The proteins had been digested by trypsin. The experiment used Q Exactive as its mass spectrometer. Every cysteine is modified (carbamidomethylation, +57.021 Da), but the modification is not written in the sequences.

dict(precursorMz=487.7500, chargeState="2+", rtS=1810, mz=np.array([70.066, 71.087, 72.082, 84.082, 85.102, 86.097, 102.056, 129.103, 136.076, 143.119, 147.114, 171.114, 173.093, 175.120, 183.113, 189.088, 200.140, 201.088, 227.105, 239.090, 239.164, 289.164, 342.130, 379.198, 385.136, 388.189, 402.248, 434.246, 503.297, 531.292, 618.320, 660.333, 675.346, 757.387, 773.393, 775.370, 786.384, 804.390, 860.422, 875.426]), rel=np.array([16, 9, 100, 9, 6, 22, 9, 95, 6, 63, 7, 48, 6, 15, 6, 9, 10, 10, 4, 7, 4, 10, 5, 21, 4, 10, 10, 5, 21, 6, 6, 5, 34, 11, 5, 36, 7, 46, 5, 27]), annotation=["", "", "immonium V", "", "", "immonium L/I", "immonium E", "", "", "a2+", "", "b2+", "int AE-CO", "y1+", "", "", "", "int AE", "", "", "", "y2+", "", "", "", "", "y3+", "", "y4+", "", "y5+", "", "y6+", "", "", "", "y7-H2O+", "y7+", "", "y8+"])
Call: VAEGDTLNR, probability 0.99
Modified residues: none
Calculated monoisotopic mass: 973.4829 Da
Error: +2.6 ppm
Observed mass: 973.485 Da
Order not fixed by the main ion series: none